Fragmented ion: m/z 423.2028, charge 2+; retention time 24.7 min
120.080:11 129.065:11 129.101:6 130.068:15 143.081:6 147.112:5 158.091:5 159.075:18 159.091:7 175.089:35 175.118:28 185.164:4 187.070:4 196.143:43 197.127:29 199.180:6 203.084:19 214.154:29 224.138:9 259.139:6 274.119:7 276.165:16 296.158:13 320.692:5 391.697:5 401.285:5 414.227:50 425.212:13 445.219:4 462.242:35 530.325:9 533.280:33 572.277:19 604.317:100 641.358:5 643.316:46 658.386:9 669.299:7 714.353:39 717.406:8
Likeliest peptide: MAAFYSR (very strong)
Formula: C38H56N10O10S; Calculated monoisotopic mass: 844.3902 Da; Matched intensity: 31%; Protein: Nuclear pore complex protein 5 (npp-5, Q19131); Measured neutral mass: 844.391 Da; Residues the ladder does not order: Y5-S6
Identified fragments:
y5 643.316
y6 714.353
a2 175.089
y1 175.118
b2 203.084
y4 572.277
y3 425.212
F immonium 120.080
b3 274.119
y1-NH3 158.091

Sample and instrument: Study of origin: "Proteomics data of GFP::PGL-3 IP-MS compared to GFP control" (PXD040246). Sample species: Caenorhabditis elegans. Immunoprecipitation-mass spectrometry was used to identify protein components of PGL granules in heat-stressed Caenorhabditis elegans embryos. GFP::PGL-3 was pulled down with GFP-Trap beads from extracts of embryos grown at 26 °C and compared with a GFP-only control pull-down. The sample: material: embryos; treatment: heat stress (26 °C); extract: GFP-Trap immunoprecipitation. Digestion was done with trypsin. Run on Orbitrap Exploris 480, fragmented with HCD.